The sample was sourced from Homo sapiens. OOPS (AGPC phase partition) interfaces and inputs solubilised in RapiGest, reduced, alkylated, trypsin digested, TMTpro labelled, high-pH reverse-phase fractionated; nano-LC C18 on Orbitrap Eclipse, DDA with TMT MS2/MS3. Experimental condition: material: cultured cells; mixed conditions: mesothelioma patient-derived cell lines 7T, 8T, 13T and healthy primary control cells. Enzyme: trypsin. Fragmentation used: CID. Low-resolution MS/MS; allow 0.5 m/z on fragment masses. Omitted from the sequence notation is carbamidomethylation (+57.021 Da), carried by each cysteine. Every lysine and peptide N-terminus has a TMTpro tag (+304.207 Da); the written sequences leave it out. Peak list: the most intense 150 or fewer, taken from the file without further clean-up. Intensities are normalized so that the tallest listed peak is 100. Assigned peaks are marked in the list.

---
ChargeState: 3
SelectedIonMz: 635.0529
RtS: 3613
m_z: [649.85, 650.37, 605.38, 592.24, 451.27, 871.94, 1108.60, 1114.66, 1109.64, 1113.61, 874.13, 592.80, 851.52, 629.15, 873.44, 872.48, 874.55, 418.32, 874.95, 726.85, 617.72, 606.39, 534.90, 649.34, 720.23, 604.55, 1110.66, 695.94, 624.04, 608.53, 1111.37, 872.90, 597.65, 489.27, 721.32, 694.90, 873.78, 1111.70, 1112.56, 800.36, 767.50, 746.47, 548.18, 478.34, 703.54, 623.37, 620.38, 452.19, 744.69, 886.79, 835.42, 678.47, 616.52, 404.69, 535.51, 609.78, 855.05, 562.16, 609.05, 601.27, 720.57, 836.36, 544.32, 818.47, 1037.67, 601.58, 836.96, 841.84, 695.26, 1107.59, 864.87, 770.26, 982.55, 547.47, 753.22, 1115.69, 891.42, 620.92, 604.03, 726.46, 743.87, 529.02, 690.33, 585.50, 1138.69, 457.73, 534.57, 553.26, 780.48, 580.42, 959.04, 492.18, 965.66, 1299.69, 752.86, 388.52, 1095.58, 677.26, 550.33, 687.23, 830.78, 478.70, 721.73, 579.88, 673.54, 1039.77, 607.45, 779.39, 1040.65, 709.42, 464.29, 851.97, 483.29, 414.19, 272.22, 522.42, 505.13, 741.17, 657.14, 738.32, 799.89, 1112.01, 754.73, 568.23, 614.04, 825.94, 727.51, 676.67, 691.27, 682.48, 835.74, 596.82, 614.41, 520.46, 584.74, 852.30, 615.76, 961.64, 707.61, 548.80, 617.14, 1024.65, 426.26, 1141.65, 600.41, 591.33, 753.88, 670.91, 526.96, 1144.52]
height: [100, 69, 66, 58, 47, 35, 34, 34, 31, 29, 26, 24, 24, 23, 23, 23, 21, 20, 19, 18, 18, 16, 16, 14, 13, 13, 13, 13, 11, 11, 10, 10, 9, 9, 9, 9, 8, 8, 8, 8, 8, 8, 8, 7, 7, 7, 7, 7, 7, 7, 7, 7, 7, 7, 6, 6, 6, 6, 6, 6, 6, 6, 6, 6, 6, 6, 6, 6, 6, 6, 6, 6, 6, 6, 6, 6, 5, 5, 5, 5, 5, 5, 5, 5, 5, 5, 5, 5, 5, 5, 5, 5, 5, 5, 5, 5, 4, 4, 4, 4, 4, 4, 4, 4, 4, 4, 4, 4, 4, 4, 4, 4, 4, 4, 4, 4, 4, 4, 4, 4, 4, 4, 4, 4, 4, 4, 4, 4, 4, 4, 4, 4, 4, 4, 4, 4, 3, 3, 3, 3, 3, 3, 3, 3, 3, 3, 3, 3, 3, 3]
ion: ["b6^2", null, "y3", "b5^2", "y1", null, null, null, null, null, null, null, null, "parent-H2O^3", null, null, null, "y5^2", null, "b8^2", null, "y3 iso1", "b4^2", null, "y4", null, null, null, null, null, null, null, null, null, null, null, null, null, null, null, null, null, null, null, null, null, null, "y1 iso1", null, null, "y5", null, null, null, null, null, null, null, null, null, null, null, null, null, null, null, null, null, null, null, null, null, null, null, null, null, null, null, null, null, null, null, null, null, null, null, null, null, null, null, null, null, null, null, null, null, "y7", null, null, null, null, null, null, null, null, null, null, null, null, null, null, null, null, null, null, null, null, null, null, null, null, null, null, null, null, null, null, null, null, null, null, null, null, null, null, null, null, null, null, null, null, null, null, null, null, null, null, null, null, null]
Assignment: KAFLDN[+0.9840]GPK (98%)
Molecular formula: C69[13C]21H146N14[15N]6O23; Calculated monoisotopic mass: 1902.1396 Da; Share of listed intensity explained: 27%; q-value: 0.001